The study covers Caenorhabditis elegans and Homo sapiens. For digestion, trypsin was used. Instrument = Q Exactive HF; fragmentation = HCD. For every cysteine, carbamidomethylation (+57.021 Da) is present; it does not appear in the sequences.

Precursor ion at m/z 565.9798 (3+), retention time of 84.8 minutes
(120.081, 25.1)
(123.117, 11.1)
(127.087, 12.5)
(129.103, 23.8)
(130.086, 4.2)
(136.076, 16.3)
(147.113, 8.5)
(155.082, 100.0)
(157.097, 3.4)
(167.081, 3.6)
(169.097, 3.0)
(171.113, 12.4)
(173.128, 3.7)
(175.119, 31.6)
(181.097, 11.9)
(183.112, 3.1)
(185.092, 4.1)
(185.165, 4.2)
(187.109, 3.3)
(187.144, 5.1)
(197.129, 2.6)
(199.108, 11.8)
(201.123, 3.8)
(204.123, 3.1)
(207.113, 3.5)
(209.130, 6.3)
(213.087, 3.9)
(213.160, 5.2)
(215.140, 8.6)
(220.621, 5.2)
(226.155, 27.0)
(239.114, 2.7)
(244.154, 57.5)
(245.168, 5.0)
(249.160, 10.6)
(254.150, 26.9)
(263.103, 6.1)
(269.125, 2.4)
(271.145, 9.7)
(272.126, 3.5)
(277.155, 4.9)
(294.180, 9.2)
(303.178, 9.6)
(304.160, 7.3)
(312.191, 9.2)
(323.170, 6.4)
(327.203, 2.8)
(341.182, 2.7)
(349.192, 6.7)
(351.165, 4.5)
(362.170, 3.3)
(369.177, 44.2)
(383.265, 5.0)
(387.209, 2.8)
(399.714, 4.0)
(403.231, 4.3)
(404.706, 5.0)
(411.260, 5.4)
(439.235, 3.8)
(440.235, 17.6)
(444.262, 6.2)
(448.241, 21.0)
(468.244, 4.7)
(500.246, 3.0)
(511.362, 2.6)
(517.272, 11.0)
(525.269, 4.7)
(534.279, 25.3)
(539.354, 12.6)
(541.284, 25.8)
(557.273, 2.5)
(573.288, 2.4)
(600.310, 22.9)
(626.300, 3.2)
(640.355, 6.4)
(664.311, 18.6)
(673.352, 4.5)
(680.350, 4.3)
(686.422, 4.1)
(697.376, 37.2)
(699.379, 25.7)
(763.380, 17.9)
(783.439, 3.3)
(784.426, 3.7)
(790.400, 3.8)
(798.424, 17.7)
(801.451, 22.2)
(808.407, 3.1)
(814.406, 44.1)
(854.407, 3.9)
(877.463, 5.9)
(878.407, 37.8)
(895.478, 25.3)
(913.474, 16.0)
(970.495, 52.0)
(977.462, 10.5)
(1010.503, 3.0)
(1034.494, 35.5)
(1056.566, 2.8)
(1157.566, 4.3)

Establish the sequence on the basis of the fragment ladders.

The precursor m/z of 565.9798 at charge 3+ translates to a neutral mass of 1694.918 Da.

The y-ion series, read from the C-terminus, with a start of 19.018 (water plus a proton):
y1 175.119: +156.101 = R
y2 303.178: +128.059 = Q
y3 440.235: +137.057 = H
y4 541.284: +101.049 = T
y5 640.355: +99.071 = V
y6 697.376: +57.021 = G
y7 798.424: +101.048 = T
y8 895.478: +97.054 = P
y9 1010.503: +115.025 = D
y10 1157.566: +147.063 = F
Last y ion to whole peptide (MH+): 538.36 = an open gap

The b series is read from the N-terminus and starts from a proton (1.007):
b2 226.155: +225.148 = a gap consistent with K + P
b3 327.203: +101.048 = T
b5 539.354: +212.151 = a gap consistent with L/I + V
b6 686.422: +147.068 = F
b7 801.451: +115.029 = D
b ion 1056.566: +255.115 = an open gap

The steps fix [225.148]T[212.151]FDPTGVTHQR, where a mass stands for residues that they leave open.

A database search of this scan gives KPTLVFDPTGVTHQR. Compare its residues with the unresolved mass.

KP accounts for the 225.148 gap (calc. 225.148).
LV accounts for the 212.151 gap (calc. 212.152).
The peptide's calculated mass is 1694.910 Da.

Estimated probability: 99%
Assigned peaks: 175.119 is y1; 303.178 is y2; 440.235 is y3; 220.621 is y3++; 541.284 is y4; 271.145 is y4++; 640.355 is y5; 697.376 is y6; 349.192 is y6++; 798.424 is y7; 399.714 is y7++; 895.478 is y8; 448.241 is y8++; 1010.503 is y9; 1157.566 is y10; 784.426 is y14++; 226.155 is b2; 327.203 is b3; 539.354 is b5; 686.422 is b6; 801.451 is b7; 1056.566 is b10; 680.350 is y6-NH3; 877.463 is y8-H2O; 439.235 is y8-H2O++; 209.130 is b2-NH3; 783.439 is b7-H2O; 511.362 is a5; 294.180 is internal-PTL-H2O; 312.191 is internal-PTL; 362.170 is internal-VFD; 411.260 is internal-PTLV; 673.352 is internal-PTLVFD; 120.081 is Imm-F